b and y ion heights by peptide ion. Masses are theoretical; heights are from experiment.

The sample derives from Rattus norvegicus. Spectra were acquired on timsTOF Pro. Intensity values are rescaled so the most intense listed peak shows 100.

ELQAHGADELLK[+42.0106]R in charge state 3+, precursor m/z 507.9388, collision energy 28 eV
345.22 67 y2+
354.18 23 b7++
458.31 100 y3+
540.79 63 y9++
571.39 77 y4+
576.31 32 y10++
636.31 13 b6+
640.34 57 y11++
696.88 25 y12++
700.44 45 y5+
707.35 12 b7+
815.46 29 y6+
822.37 11 b8+
886.50 16 y7+
943.52 20 y8+
951.42 13 b9+
1064.50 14 b10+
1080.58 15 y9+
1151.62 16 y10+

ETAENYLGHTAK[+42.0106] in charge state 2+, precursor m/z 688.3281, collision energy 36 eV
302.13 68 b3+
361.21 36 y3+
431.18 37 b4+
498.27 89 y4+
545.22 33 b5+
555.29 100 y5+
668.37 100 y6+
708.28 5 b6+
831.44 24 y7+
945.48 69 y8+
1015.45 24 b9+
1074.52 42 y9+
1116.50 14 b10+
1145.56 13 y10+
1187.53 12 b11+
1246.61 16 y11+

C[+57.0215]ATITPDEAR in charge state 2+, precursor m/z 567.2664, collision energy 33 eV
232.08 5 b2+
246.16 7 y2+
333.12 28 b3+
375.20 6 y3+
446.21 11 b4+
490.23 12 y4+
547.25 5 b5+
587.28 63 y5+
644.31 5 b6+
688.33 100 y6+
759.33 3 b7+
801.41 29 y7+
888.38 5 b8+
902.46 61 y8+
959.41 5 b9+
973.49 15 y9+

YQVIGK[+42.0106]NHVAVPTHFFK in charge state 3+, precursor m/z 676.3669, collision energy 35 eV
292.13 25 b2+
294.18 67 y2+
391.20 41 b3+
441.25 46 y3+
578.31 37 y4+
591.82 16 y10++
648.85 49 y11++
679.36 37 y5+
762.41 100 y13++
776.41 63 y6+
793.93 56 b14++
818.95 93 y14++
845.45 20 b7+
867.46 49 b15++
868.49 98 y15++
875.48 33 y7+
932.52 63 y16++
946.51 23 y8+
1045.58 38 y9+
1182.64 17 y10+
1296.68 27 y11+

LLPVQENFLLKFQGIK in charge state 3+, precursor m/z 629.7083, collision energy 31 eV
317.22 100 y3+
324.23 57 b3+
547.34 88 y9++
592.35 96 y5+
668.88 66 y11++
680.40 49 b6+
720.44 35 y6+
732.91 61 y12++
782.45 44 y13++
814.46 86 b14++
830.97 88 y14++
833.52 52 y7+
887.52 93 y15++
941.51 49 b8+
946.61 27 y8+
1093.68 49 y9+
1207.72 58 y10+

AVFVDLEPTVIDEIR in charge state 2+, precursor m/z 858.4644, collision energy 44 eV
288.20 7 y2+
318.18 26 b3+
417.25 11 y3+
417.25 36 b4+
532.27 14 y4+
532.28 37 b5+
645.36 42 y5+
645.36 25 b6+
744.43 30 y6+
774.40 12 b7+
845.47 11 y7+
871.46 6 b8+
942.53 100 y8+
1071.57 36 y9+
1071.57 64 b10+
1184.65 9 y10+
1184.66 12 b11+
1299.68 24 y11+
1299.68 20 b12+
1398.75 3 y12+
1545.82 5 y13+

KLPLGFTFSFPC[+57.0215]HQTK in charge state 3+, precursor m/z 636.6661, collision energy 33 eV
242.19 87 b2+
385.68 71 y6++
513.28 52 y4+
656.41 73 b6+
673.31 80 y5+
728.84 100 y12++
757.46 35 b7+
770.36 78 y6+
785.38 37 y13++
833.91 59 y14++
890.45 56 y15++
917.43 41 y7+
991.56 64 b9+
1004.46 29 y8+
1138.63 40 b10+
1151.53 8 y9+
1252.58 17 y10+

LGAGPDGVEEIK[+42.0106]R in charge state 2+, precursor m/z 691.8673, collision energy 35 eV
299.17 82 b4+
345.22 52 y2+
458.31 100 y3+
511.25 36 b6+
587.35 63 y4+
667.34 19 b8+
716.39 37 y5+
796.38 61 b9+
815.46 51 y6+
872.48 68 y7+
987.51 49 y8+
1084.56 63 y9+
1141.58 59 y10+

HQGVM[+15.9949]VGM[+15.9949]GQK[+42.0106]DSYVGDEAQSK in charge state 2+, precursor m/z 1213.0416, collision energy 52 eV
362.20 100 y3+
422.21 29 b4+
562.28 73 y5+
668.32 76 b6+
677.31 23 y6+
725.34 58 b7+
734.33 86 y7+
833.40 26 y8+
1057.46 74 b10+
1083.50 13 y10+
1227.56 85 b11+
1342.59 32 b12+

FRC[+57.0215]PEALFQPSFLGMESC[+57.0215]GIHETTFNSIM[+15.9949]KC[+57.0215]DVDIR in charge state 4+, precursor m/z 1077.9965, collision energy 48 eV
288.20 48 y2+
511.25 44 b8++
575.28 41 b9++
740.86 69 b12++
761.34 26 b6+
797.40 44 b13++
825.91 43 b14++
874.42 61 b7+
905.45 20 y7+
955.95 14 b16++
999.47 19 b17++
1021.49 24 b8+
1079.48 100 b18++
1107.99 6 b19++
1149.55 16 b9+
1165.57 17 y9+
1200.04 21 y20++
1233.06 34 b21++
1264.56 32 y21++
1358.60 23 y23++
1415.14 12 y24++
1572.70 17 b27++

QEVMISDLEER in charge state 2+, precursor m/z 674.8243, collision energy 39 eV
258.11 42 b2+
357.18 43 b3+
433.20 44 y3+
488.22 49 b4+
546.29 58 y4+
661.32 42 y5+
748.35 82 y6+
861.43 100 y7+
992.47 65 y8+
1091.54 58 y9+
1220.58 43 y10+

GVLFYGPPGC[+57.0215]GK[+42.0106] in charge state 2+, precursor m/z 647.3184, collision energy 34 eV
246.14 70 y2+
270.18 34 b3+
406.18 27 y3+
417.25 29 b4+
463.20 40 y4+
560.25 52 y5+
580.31 11 b5+
637.33 12 b6+
657.30 53 y6+
714.32 100 y7+
734.39 35 b7+
831.44 11 b8+
877.39 17 y8+
888.46 25 b9+
1024.46 15 y9+
1137.54 30 y10+

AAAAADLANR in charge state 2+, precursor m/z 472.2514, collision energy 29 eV
214.12 29 b3+
285.16 21 b4+
360.20 40 y3+
471.22 8 b6+
473.28 25 y4+
588.31 45 y5+
659.35 100 y6+
730.38 75 y7+
801.42 64 y8+
872.46 28 y9+